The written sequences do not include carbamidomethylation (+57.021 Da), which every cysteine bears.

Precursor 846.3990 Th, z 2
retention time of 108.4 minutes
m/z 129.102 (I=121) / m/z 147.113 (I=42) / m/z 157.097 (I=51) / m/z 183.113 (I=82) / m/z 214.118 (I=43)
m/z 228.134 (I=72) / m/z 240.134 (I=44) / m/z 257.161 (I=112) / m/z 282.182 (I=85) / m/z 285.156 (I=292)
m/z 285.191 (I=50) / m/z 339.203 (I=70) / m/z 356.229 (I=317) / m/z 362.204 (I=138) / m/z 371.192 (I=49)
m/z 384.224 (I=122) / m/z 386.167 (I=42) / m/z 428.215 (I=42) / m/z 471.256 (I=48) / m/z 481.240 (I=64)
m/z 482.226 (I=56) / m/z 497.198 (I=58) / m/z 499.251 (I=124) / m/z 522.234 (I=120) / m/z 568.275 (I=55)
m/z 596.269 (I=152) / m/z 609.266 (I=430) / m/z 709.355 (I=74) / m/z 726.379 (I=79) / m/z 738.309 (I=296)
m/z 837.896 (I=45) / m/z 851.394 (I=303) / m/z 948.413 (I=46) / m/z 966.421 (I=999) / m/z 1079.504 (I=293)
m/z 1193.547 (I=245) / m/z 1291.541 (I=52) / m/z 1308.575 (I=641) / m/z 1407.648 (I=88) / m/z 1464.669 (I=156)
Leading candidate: AGVGVDNIDLESCSQK
Posterior probability: 0.99
Mass error: +0.1 ppm; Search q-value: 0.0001; Order taken from the database: A1-V3, S14-Q15
Assigned peaks: 129.102 [y1-H2O] | 147.113 [y1] | 157.097 [internal GV] | 214.118 [internal GVG] | 228.134 [b3] | 257.161 [y2-H2O] | 285.156 [b4] | 356.229 [a5] | 362.204 [y3] | 371.192 [internal VGVD] | 384.224 [b5] | 386.167 [internal GVDN] | 471.256 [a6] | 481.240 [b6-H2O] | 499.251 [b6] | 522.234 [y4] | 596.269 [b7-NH3] | 609.266 [y5] | 709.355 [b8-NH3] | 726.379 [b8] | 738.309 [y6] | 851.394 [y7] | 948.413 [y8-H2O] | 966.421 [y8] | 1079.504 [y9] | 1193.547 [y10] | 1291.541 [y11-NH3] | 1308.575 [y11] | 1407.648 [y12] | 1464.669 [y13]

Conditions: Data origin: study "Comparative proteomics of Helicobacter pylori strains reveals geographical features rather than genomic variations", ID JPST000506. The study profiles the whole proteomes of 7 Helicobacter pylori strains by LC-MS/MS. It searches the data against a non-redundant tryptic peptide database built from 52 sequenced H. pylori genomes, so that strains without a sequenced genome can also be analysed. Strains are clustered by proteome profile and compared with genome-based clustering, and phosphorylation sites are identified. The sample: organism: Helicobacter pylori. Digestion was done with trypsin.